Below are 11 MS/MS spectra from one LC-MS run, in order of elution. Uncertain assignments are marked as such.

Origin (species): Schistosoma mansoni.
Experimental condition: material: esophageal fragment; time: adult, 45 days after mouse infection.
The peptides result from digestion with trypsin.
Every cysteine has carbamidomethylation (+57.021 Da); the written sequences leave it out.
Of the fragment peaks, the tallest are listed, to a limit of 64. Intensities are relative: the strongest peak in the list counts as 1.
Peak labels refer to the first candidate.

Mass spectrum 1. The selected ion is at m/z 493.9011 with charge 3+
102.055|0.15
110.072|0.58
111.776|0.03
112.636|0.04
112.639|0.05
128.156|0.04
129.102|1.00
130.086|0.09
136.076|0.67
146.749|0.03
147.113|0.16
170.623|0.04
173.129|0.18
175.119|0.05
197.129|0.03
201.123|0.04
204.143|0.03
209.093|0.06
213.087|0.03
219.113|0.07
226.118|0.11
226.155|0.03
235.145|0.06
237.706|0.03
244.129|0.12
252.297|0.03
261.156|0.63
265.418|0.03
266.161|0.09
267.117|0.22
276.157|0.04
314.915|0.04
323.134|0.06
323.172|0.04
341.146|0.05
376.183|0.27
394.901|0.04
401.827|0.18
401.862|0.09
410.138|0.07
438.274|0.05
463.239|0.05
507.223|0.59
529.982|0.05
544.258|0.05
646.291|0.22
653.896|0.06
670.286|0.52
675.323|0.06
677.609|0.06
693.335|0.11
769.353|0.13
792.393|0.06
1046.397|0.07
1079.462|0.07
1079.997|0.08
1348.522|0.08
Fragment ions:
* 102.055 = E immonium
* 110.072 = H immonium
* 129.102 = y1-H2O
* 130.086 = y1-NH3
* 136.076 = Y immonium
* 147.113 = y1
* 173.129 = int. TV-CO
* 201.123 = int. TV
* 244.129 = y2-NH3
* 261.156 = y2
* 266.161 = b2
* 376.183 = y3
* 410.138 = int. YMD
* 463.239 = b4-H2O
* 507.223 = y4
* 670.286 = y5
* 693.335 = b6-H2O
* 769.353 = y6
* 792.393 = b7-H2O
Proposed sequence: HKNTETVYMDNK, 0.99
Formula: C62H98N18O22S
Intensity explained: 70%
Cleavages seen: 7 of 11
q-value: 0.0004

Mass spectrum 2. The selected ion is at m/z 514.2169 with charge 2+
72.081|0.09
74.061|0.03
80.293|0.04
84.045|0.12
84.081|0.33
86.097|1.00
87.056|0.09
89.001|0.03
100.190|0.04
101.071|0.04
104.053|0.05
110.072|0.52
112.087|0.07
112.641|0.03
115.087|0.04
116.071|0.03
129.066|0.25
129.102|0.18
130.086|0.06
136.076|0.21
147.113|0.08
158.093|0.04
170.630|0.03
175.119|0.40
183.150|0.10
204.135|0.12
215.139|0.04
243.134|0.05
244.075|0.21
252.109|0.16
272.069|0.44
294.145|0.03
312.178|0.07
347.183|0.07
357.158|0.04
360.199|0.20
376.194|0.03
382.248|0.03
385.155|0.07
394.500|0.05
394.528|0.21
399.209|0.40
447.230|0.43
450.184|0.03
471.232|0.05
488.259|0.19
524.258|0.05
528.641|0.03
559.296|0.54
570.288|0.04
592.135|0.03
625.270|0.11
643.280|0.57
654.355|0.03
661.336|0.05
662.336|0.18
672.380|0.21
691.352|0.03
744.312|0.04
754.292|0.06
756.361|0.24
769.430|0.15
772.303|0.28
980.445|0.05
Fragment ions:
* 84.045 = a1
* 86.097 = L/I immonium
* 101.071 = Q immonium
* 110.072 = H immonium
* 112.087 = R-NH3 immonium
* 158.093 = y1-NH3
* 175.119 = y1
* 215.139 = int. LE-CO
* 243.134 = int. LE
* 244.075 = a2
* 272.069 = b2
* 312.178 = y2
* 357.158 = a3
* 385.155 = b3
* 399.209 = y3
* 450.184 = y7-NH3^2
* 625.270 = y5-H2O
* 643.280 = y5
* 756.361 = y6
Proposed sequence: [Gln->pyro-Glu]-QCLEDSHR, 0.99
Formula: C40H62N14O16S
Intensity explained: 47%
Cleavages seen: 5 of 7
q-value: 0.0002

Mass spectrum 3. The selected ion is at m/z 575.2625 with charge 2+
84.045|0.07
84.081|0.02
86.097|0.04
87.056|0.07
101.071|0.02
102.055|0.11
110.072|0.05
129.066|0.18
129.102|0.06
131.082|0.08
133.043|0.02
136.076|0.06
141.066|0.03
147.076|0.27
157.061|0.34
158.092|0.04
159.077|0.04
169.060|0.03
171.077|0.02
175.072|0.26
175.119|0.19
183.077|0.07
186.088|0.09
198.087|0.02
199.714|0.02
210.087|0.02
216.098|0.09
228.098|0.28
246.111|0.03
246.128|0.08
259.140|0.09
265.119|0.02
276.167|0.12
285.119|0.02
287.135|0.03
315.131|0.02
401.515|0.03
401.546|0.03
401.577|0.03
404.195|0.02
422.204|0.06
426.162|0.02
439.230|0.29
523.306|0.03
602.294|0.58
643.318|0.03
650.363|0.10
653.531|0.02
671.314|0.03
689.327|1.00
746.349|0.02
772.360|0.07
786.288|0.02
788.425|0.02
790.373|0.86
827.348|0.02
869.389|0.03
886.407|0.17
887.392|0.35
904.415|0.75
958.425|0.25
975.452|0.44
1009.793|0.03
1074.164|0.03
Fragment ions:
* 87.056 = N immonium
* 131.082 = int. SA-CO
* 136.076 = Y immonium
* 141.066 = int. SA-H2O
* 147.076 = a2
* 157.061 = b2-H2O
* 158.092 = y1-NH3
* 159.077 = int. SA
* 175.072 = b2
* 175.119 = y1
* 186.088 = int. AN
* 198.087 = int. NT-H2O
* 216.098 = int. NT
* 228.098 = b3-H2O
* 246.111 = b3
* 259.140 = y2-NH3
* 265.119 = int. YT
* 276.167 = y2
* 287.135 = int. ANT
* 422.204 = y3-NH3
* 439.230 = y3
* 602.294 = y4
* 671.314 = y5-H2O
* 689.327 = y5
* 772.360 = y6-H2O
* 790.373 = y6
* 886.407 = y7-H2O
* 887.392 = y7-NH3
* 904.415 = y7
* 958.425 = y8-NH3
* 975.452 = y8
Proposed sequence: SSANTSYYTR, 0.99
Formula: C48H72N14O19
Intensity explained: 84%
Cleavages seen: 8 of 9
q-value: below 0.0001

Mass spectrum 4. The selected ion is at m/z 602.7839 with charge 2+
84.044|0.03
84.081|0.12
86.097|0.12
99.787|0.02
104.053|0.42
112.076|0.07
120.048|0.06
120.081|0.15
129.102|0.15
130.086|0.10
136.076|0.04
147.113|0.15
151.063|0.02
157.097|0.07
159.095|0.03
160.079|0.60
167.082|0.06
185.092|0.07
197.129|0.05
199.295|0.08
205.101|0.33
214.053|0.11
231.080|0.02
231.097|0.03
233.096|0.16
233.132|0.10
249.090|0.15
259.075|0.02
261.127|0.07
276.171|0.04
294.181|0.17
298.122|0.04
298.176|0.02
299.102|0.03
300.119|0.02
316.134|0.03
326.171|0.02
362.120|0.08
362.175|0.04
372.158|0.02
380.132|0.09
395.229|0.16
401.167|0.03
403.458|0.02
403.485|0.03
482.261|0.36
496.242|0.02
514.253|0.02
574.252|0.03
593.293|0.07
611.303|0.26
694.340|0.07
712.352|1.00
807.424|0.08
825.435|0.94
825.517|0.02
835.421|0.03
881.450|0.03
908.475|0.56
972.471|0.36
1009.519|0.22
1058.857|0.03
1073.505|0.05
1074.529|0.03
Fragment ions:
* 84.044 = E-H2O immonium
* 84.081 = K-NH3 immonium
* 86.097 = L/I immonium
* 104.053 = M immonium
* 120.081 = F immonium
* 129.102 = y1-H2O
* 130.086 = y1-NH3
* 147.113 = y1
* 205.101 = a2
* 231.080 = int. TM[Oxidation]-H2O
* 231.097 = int. TE
* 233.096 = b2
* 233.132 = int. M[Oxidation]L-CO
* 249.090 = int. TM[Oxidation]
* 261.127 = int. M[Oxidation]L
* 276.171 = y2-H2O
* 294.181 = y2
* 316.134 = b3-CH4SO
* 362.120 = b3-H2O
* 362.175 = int. TM[Oxidation]L
* 380.132 = b3
* 395.229 = y3
* 482.261 = y4
* 593.293 = y5-H2O
* 611.303 = y5
* 694.340 = y6-H2O
* 712.352 = y6
* 807.424 = y7-H2O
* 825.435 = y7
* 908.475 = y8-CH4SO
* 972.471 = y8
* 1009.519 = y9-CH4SO
Proposed sequence: MTM[Oxidation]LTESTFK, 0.98
Formula: C51H85N11O18S2
Intensity explained: 79%
Cleavages seen: 8 of 9
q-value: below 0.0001

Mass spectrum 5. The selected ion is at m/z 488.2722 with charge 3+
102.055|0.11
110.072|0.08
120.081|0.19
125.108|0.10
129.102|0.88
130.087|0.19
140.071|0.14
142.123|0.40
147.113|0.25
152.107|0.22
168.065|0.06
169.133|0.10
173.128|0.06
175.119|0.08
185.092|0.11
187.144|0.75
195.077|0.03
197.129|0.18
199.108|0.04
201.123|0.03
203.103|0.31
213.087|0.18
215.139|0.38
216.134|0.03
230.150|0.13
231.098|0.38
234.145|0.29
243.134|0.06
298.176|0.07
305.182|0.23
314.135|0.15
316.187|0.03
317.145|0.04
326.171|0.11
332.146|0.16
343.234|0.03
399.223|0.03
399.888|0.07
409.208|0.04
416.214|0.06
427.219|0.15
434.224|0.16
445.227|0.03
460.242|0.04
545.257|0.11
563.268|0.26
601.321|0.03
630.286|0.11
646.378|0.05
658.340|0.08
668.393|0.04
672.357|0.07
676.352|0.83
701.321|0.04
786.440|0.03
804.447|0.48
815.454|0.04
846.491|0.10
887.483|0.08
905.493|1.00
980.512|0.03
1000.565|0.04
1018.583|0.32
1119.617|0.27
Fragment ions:
* 102.055 = E immonium
* 129.102 = y1-H2O
* 130.087 = y1-NH3
* 147.113 = y1
* 187.144 = a2
* 197.129 = b2-H2O
* 203.103 = int. TE-CO
* 213.087 = int. TE-H2O
* 215.139 = b2
* 216.134 = y2-H2O
* 230.150 = int. TK
* 231.098 = int. TE
* 234.145 = y2
* 243.134 = int. LE
* 305.182 = y3
* 314.135 = int. TET-H2O
* 316.187 = a3
* 326.171 = b3-H2O
* 332.146 = int. TET
* 343.234 = int. LTK
* 416.214 = y4-H2O
* 427.219 = b4-H2O
* 434.224 = y4
* 445.227 = b4
* 545.257 = y5-H2O
* 563.268 = y5
* 658.340 = y6-H2O
* 676.352 = y6
* 786.440 = y7-H2O
* 804.447 = y7
* 887.483 = y8-H2O
* 905.493 = y8
* 1000.565 = y9-H2O
* 1018.583 = y9
* 1119.617 = y10
Proposed sequence: LTETLTKLEEASK, 0.99
Formula: C63H111N15O24
Intensity explained: 78%
Cleavages seen: 11 of 12
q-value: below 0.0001

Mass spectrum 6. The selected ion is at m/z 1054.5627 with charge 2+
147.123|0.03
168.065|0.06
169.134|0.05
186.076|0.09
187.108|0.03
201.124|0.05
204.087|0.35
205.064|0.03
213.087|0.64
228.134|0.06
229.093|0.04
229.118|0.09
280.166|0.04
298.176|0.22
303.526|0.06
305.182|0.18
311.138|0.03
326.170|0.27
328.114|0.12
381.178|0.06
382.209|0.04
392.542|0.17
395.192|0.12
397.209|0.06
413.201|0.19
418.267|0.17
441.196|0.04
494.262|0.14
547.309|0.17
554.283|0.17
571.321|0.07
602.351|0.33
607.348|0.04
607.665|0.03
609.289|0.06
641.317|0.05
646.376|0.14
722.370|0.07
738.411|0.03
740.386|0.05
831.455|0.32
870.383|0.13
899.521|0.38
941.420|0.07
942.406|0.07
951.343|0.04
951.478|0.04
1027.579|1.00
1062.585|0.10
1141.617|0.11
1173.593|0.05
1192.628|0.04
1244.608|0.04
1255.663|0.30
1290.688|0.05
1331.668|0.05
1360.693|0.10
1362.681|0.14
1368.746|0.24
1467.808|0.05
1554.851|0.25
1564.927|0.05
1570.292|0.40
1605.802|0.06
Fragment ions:
* 187.108 = int. SV
* 201.124 = a2
* 213.087 = int. DP
* 228.134 = int. LN
* 229.093 = int. NN
* 229.118 = b2
* 298.176 = a3
* 305.182 = y3
* 326.170 = b3
* 328.114 = int. DPD
* 382.209 = int. PVGQ
* 413.201 = a4
* 418.267 = y4
* 441.196 = b4
* 547.309 = y5
* 554.283 = b5
* 571.321 = y11^2
* 641.317 = b6
* 646.376 = y6
* 722.370 = b7-H2O
* 740.386 = b7
* 831.455 = y8
* 1027.579 = y10
* 1141.617 = y11
* 1255.663 = y12
* 1368.746 = y13
* 1467.808 = y14
* 1554.851 = y15
Proposed sequence: LDPDISVLNNPVGQVEIGTK, 0.99
Formula: C92H154N24O32
Intensity explained: 59%
Cleavages seen: 14 of 19
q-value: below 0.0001

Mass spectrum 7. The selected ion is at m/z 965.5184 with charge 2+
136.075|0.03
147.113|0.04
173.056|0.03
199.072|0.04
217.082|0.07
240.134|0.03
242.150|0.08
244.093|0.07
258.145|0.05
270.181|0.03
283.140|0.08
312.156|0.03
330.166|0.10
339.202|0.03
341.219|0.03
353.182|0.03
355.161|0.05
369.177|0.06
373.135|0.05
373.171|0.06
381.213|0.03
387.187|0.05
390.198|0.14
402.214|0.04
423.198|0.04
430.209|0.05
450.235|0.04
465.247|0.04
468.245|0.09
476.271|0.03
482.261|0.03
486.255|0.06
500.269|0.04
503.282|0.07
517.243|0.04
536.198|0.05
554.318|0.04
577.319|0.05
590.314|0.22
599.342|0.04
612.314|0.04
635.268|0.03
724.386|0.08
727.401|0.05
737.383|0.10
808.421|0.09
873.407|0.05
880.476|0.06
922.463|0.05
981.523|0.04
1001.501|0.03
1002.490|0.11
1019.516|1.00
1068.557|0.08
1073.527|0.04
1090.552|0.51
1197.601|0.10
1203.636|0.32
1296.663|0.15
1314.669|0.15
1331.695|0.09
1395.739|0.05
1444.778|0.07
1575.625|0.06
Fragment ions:
* 147.113 = y1
* 199.072 = int. SE-H2O
* 217.082 = int. SE
* 242.150 = int. LQ
* 258.145 = y2-H2O
* 270.181 = b3
* 283.140 = int. APN
* 312.156 = int. LSE-H2O
* 330.166 = int. LSE
* 339.202 = b4-H2O
* 373.171 = y3-NH3
* 387.187 = int. GLSE
* 390.198 = y3
* 430.209 = int. PNAF
* 468.245 = b5-H2O
* 486.255 = b5
* 503.282 = y4
* 517.243 = int. PNAFS
* 590.314 = y5
* 599.342 = b6
* 727.401 = b7
* 737.383 = y6
* 808.421 = y7
* 922.463 = y8
* 1001.501 = y9-H2O
* 1002.490 = y9-NH3
* 1019.516 = y9
* 1073.527 = y10-NH3
* 1090.552 = y10
* 1203.636 = y11
* 1314.669 = y12-NH3
* 1331.695 = y12
* 1444.778 = y13
Proposed sequence: VGLSELQLAPNAFSINEK, 0.99
Formula: C86H140N22O28
Intensity explained: 72%
Cleavages seen: 13 of 17
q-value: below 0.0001
Likely co-fragmented peptide: DGAEYVVESTGVFTTIDK (2+, m/z 965.97): b2 173.056, b3 244.093, b4 373.135, y4 476.271, b5 536.198, y5 577.319, b6 635.268, y6 724.386, y8 880.476, y9 981.523, y10 1068.557, y11 1197.601, y12 1296.663, y13 1395.739

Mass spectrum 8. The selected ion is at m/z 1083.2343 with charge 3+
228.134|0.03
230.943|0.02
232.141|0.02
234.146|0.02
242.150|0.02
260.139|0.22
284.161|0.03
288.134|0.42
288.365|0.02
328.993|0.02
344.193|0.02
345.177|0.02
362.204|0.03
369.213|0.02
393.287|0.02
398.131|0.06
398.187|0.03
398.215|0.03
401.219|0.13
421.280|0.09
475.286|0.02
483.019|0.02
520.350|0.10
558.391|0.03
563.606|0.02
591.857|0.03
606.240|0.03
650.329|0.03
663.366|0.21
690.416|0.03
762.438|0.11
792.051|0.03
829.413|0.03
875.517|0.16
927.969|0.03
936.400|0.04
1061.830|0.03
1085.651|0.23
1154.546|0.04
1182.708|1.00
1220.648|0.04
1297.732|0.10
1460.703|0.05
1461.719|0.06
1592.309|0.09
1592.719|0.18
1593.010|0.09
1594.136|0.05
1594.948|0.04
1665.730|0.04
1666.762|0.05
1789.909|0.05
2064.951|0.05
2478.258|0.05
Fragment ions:
* 234.146 = y2
* 242.150 = int. IQ
* 260.139 = a2
* 288.134 = b2
* 344.193 = y3-H2O
* 345.177 = y3-NH3
* 362.204 = y3
* 401.219 = b3
* 421.280 = int. PPIL
* 475.286 = y4
* 520.350 = int. PPILV
* 591.857 = y11^2
* 606.240 = int. PTYED
* 663.366 = y6
* 762.438 = y7
* 875.517 = y8
* 1085.651 = y10
* 1182.708 = y11
* 1297.732 = y12
Proposed sequence: TWLAESTEVLDKSPTYEDPPILVSTIQSK, 0.90
Formula: C146H231N33O50
Intensity explained: 67%
Cleavages seen: 11 of 28
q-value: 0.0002

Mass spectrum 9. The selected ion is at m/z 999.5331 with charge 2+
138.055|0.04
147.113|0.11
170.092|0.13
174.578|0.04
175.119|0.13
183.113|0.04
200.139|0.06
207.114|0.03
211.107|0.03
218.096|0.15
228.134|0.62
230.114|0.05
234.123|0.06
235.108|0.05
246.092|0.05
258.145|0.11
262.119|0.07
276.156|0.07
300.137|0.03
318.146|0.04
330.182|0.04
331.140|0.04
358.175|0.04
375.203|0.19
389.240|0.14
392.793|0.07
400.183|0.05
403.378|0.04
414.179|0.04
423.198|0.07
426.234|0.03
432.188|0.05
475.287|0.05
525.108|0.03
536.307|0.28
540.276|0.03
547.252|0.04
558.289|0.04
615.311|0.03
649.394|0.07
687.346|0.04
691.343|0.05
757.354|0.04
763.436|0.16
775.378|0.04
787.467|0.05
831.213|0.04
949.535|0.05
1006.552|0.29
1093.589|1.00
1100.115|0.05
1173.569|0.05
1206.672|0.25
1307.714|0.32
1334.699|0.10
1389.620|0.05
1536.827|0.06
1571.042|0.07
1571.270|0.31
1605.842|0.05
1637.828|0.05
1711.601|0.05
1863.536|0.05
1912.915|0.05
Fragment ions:
* 147.113 = y1
* 200.139 = a2
* 207.114 = int. FS-CO
* 211.107 = b2-NH3
* 228.134 = b2
* 230.114 = int. TQ
* 234.123 = int. NF-CO
* 235.108 = int. FS
* 258.145 = y2-H2O
* 262.119 = int. NF
* 276.156 = y2
* 358.175 = b3-NH3
* 375.203 = b3
* 389.240 = y3
* 536.307 = y4
* 649.394 = y5
* 691.343 = b6
* 763.436 = y6
* 949.535 = y8
* 1006.552 = y9
* 1093.589 = y10
* 1206.672 = y11
* 1307.714 = y12
* 1536.827 = y14
* 1605.842 = y15-H2O
Proposed sequence: INFSTQTISGSVNIFLEK, 0.99
Formula: C90H144N22O29
Intensity explained: 64%
Cleavages seen: 14 of 17
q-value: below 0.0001

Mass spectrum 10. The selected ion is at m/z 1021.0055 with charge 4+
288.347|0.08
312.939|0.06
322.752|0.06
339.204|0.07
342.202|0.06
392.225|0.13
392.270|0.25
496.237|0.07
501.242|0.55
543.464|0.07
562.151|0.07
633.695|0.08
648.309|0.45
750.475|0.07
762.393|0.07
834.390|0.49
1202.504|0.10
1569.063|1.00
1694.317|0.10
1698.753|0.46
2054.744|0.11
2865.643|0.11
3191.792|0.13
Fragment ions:
* 342.202 = int. VLE
* 496.237 = b5-NH3
* 501.242 = y5
* 648.309 = y6
* 834.390 = y7
* 1698.753 = y14
Proposed sequence: GNVLEVLETGDILQECQVVSAKPSQYNFQWFGPDGR, 0.60

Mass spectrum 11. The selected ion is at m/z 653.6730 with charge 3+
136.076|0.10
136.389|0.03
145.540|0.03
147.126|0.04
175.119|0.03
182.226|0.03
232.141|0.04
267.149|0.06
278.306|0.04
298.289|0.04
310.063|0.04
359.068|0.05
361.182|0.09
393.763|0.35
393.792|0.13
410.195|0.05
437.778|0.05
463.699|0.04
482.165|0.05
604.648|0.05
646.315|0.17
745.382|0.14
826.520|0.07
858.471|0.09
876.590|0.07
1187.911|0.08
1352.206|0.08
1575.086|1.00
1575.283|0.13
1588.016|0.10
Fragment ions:
* 136.076 = Y immonium
* 175.119 = y1
* 232.141 = y2
* 267.149 = a2
* 361.182 = y3
* 604.648 = y16^3
* 646.315 = y6
* 745.382 = y7
* 858.471 = y8
Proposed sequence: FFPFYVSNVLVGLDEGR, 0.90
Formula: C94H135N21O25
Intensity explained: 24%
Cleavages seen: 7 of 16
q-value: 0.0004